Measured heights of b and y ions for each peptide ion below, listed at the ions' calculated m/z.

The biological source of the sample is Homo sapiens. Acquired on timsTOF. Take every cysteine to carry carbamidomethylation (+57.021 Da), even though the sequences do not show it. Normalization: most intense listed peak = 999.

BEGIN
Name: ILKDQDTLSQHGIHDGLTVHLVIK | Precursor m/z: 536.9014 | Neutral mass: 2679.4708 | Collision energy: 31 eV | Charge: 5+
#mz	Relative intensity	Ion
260.197	317	y2+
407.719	225	b7++
470.297	165	b4+
472.349	277	y4+
609.408	185	y5+
616.362	313	y11++
668.846	76	b12++
708.477	173	y6+
713.383	177	b6+
769.944	999	y14++
809.524	285	y7+
814.430	433	b7+
922.608	128	y8+
1042.068	349	y19++
1094.657	173	y10+
END

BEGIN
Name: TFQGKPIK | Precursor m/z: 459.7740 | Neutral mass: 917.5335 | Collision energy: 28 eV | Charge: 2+
#mz	Relative intensity	Ion
249.123	530	b2+
357.250	819	y3+
485.345	313	y4+
542.366	855	y5+
659.351	999	b6+
670.425	662	y6+
772.435	54	b7+
817.493	301	y7+
END

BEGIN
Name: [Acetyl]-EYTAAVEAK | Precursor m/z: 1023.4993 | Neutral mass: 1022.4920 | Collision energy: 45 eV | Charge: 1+
#mz	Relative intensity	Ion
347.193	999	y3+
446.261	564	y4+
507.209	282	b4+
517.298	611	y5+
578.246	740	b5+
677.314	964	b6+
806.357	964	b7+
END

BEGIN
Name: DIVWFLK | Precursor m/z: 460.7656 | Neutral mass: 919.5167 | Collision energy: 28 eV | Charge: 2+
#mz	Relative intensity	Ion
229.118	999	b2+
260.197	749	y2+
328.187	464	b3+
407.265	464	y3+
593.345	945	y4+
692.413	981	y5+
END

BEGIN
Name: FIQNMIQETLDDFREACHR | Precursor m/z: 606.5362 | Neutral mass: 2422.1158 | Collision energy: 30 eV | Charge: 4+
#mz	Relative intensity	Ion
389.218	271	b3+
503.261	271	b4+
545.746	894	y8++
603.259	549	y9++
634.302	592	b5+
659.802	574	y10++
672.288	271	y5+
710.325	999	y11++
747.386	487	b6+
774.847	746	y12++
838.876	142	y13++
960.938	456	y15++
END

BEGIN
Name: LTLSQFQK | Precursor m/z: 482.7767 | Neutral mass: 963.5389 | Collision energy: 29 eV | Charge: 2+
#mz	Relative intensity	Ion
215.139	193	b2+
275.171	99	y2+
422.240	357	y3+
543.314	76	b5+
550.298	379	y4+
637.330	624	y5+
750.414	999	y6+
851.462	281	y7+
END

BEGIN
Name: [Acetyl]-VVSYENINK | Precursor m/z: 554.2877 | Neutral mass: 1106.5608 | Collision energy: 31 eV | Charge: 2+
#mz	Relative intensity	Ion
241.155	108	b2+
328.187	209	b3+
491.250	210	b4+
620.293	99	b5+
780.389	255	y6+
847.420	103	b7+
867.421	999	y7+
961.463	123	b8+
END

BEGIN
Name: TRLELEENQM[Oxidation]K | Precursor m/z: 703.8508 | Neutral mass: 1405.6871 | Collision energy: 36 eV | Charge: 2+
#mz	Relative intensity	Ion
294.148	938	y2+
422.207	999	y3+
500.283	214	b4+
536.250	418	y4+
613.367	418	b5+
665.292	428	y5+
742.409	102	b6+
794.335	693	y6+
871.452	744	b7+
985.495	877	b8+
1113.553	418	b9+
1149.546	428	y9+
1260.589	112	b10+
END

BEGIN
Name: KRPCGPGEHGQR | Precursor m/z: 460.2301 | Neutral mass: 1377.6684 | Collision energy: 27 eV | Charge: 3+
#mz	Relative intensity	Ion
249.133	960	y4++
360.199	302	y3+
390.691	736	y7++
497.258	534	y4+
599.308	395	b5+
602.786	999	b11++
626.300	380	y5+
683.322	503	y6+
780.375	178	y7+
837.396	209	y8+
882.425	527	b8+
END

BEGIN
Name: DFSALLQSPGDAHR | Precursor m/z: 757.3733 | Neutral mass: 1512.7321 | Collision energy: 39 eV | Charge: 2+
#mz	Relative intensity	Ion
534.256	999	b5+
555.263	783	y5+
647.340	598	b6+
652.316	876	y6+
739.348	628	y7+
862.430	659	b8+
867.407	227	y8+
980.491	989	y9+
1093.575	103	y10+
1164.612	556	y11+
END